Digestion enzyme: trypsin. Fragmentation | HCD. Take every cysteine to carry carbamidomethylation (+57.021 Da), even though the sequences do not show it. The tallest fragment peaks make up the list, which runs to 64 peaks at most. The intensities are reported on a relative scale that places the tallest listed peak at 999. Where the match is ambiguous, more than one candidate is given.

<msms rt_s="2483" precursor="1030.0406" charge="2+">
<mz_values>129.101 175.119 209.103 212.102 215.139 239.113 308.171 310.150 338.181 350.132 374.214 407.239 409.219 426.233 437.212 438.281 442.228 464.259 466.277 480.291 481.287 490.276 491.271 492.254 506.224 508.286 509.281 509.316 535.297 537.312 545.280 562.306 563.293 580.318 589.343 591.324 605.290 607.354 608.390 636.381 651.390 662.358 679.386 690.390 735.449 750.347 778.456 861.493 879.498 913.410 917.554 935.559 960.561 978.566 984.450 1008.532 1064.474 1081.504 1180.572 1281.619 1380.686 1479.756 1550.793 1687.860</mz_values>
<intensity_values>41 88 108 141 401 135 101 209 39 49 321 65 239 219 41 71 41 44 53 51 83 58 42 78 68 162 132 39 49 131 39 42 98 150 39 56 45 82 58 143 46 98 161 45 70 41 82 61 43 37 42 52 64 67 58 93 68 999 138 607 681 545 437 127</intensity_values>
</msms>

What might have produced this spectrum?
[+43.0058]-KVTHAVVTVPAYFNDAQR (98%)

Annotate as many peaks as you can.
175.119 y1
209.103 internal HA
239.113 internal TH
308.171 internal HAV
310.150 internal THA
338.181 internal VTH
374.214 y3
407.239 internal HAVV
409.219 internal VTHA
481.287 a4
491.271 b4-H2O
492.254 b4-NH3
509.281 b4
562.306 b5-H2O
563.293 b5-NH3
580.318 b5
651.390 a6
662.358 b6-NH3
679.386 b6
750.347 y6
778.456 b7
861.493 b8-H2O
879.498 b8
913.410 y7
960.561 b9-H2O
978.566 b9
984.450 y8
1064.474 y9-NH3
1081.504 y9
1180.572 y10
1281.619 y11
1380.686 y12
1479.756 y13
1550.793 y14
1687.860 y15